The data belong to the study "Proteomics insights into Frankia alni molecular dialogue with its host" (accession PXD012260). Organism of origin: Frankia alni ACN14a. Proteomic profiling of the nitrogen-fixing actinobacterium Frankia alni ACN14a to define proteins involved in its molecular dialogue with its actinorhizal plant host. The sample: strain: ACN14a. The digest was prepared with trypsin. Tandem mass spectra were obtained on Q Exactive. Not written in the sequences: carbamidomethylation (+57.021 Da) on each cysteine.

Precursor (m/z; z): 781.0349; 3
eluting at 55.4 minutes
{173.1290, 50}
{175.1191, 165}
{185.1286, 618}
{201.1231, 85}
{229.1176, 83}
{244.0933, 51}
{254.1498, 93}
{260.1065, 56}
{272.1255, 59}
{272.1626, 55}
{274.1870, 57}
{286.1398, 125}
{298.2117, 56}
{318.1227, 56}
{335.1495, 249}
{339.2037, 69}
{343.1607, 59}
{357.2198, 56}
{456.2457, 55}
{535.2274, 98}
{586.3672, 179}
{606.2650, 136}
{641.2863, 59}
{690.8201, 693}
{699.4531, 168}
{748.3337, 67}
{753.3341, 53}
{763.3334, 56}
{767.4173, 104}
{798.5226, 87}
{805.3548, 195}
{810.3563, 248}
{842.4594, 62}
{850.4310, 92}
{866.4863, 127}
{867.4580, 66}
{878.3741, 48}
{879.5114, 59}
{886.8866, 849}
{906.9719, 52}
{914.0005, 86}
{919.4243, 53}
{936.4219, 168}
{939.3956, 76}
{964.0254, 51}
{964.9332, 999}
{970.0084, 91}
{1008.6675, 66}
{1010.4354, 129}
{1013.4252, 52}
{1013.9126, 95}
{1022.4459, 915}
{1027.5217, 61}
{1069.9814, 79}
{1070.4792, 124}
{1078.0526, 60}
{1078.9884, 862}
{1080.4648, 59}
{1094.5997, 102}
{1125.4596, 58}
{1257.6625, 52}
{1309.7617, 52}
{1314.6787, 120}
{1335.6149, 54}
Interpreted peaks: y1 = 175.12, b2 = 185.13, LD-CO internal = 201.12, LD internal = 229.12, DGV internal = 272.13, LDG internal = 286.14, b3 = 298.21, y2-NH3 = 318.12, y2 = 335.15, y4 = 535.23, y5 = 606.27, y11²⁺ = 641.29, y12²⁺ = 690.82, y13²⁺ = 748.33, y6 = 753.33, y14²⁺ = 805.35, y7 = 810.36, y15-NH3²⁺ = 878.37, y15²⁺ = 886.89, y16²⁺ = 936.42, y8 = 939.40, y17²⁺ = 964.93, y9 = 1010.44, y18²⁺ = 1022.45, y19-H2O²⁺ = 1069.98, y19-NH3²⁺ = 1070.48, y19²⁺ = 1078.99, y10 = 1125.46
Putative peptide: AILDGVYNDVRDAEGFAAECR - almost certain
Molecular formula: C99H153N29O35S | Calculated mass: 2340.0805 Da | Precursor mass error: +1.0 ppm | Matched intensity: 73% | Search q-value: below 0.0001 | Protein's organism: Frankia alni | Measured neutral mass: 2340.083 Da | Stretches of unproven order: A1-I2, A18-E19
Probable co-eluting peptide: ASIMQIAADQGYEVVEQHVVR/3 at m/z 781.73, with b3 = 272.16, y2 = 274.19, y6 = 767.42, y7 = 866.49, y9 = 1094.60, y10 = 1257.66, y11 = 1314.68